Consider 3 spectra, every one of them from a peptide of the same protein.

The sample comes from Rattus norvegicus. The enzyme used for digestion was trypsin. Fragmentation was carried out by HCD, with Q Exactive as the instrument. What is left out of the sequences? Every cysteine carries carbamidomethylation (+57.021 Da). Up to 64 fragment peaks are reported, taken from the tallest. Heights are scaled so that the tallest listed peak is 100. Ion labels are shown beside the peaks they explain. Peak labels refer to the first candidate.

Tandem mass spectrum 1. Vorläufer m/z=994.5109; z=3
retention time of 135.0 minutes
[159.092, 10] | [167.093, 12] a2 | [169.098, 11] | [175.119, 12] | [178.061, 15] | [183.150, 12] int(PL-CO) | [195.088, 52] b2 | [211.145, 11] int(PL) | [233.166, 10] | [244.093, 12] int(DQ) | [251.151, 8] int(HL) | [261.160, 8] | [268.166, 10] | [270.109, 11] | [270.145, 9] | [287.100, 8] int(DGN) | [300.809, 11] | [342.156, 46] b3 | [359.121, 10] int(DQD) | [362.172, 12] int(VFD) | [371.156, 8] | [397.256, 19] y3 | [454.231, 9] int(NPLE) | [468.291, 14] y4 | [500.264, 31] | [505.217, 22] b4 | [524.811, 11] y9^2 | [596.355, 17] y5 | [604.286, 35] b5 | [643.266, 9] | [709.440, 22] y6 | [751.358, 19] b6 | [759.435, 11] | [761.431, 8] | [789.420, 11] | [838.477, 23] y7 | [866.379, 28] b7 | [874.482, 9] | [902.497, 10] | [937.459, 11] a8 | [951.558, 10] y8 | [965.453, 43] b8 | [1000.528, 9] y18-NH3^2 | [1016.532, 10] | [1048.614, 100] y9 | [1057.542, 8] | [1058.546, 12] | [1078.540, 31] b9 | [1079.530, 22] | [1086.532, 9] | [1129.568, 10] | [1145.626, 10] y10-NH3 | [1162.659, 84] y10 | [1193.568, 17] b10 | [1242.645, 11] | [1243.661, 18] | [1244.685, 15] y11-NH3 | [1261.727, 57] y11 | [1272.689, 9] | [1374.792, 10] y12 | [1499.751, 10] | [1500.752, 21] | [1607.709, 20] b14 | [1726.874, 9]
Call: GHFYVFDVLDQDGNIVNPLEIQAHLK
Certainty: firm
Competing matches: none in contention

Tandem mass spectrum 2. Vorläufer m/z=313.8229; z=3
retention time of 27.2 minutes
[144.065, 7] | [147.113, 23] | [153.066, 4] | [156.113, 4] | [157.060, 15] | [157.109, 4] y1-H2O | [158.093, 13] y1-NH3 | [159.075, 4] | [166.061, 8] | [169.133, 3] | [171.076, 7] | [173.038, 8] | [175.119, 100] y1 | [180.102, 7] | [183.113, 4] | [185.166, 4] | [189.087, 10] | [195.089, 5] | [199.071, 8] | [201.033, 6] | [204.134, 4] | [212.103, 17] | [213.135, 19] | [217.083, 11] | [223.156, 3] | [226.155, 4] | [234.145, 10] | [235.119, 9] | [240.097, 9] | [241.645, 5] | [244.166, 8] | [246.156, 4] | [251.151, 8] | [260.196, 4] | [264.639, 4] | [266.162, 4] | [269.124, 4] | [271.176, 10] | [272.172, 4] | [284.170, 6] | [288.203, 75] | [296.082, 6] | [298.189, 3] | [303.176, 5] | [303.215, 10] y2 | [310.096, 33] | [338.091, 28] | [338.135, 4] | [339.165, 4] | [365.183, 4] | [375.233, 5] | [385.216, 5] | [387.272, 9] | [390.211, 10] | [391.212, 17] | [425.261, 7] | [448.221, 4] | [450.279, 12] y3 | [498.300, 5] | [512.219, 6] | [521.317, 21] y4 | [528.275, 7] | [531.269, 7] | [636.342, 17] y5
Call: SDTDAFKR
Certainty: firm
Competing matches: none in contention

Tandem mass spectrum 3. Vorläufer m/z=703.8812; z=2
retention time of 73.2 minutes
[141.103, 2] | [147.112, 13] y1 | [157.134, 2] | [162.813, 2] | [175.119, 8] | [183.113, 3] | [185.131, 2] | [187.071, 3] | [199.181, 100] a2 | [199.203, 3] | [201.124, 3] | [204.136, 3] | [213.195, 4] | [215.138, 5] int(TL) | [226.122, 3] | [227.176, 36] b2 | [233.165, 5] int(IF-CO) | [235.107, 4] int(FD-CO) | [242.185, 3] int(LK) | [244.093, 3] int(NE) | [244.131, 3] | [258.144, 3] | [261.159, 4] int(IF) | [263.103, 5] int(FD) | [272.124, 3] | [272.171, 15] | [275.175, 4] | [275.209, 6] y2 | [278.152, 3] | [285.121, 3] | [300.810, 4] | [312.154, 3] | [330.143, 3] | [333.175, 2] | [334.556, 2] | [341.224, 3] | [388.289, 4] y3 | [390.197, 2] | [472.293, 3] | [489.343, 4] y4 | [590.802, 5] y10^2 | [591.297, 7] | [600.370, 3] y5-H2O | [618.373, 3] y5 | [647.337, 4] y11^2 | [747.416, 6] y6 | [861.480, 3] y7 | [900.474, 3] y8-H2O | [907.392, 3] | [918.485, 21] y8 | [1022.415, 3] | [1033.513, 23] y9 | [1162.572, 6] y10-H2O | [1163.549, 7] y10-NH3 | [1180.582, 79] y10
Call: LIFDGNEETLKK
Certainty: firm
Competing matches: none in contention

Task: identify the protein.
Carnitine O-palmitoyltransferase 2, mitochondrial (Cpt2, P18886).

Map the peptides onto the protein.
SDTDAFKR (183-190), GHFYVFDVLDQDGNIVNPLEIQAHLK (249-274), LIFDGNEETLKK (306-317).

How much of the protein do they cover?
Coverage = 46/658 residues = 7%.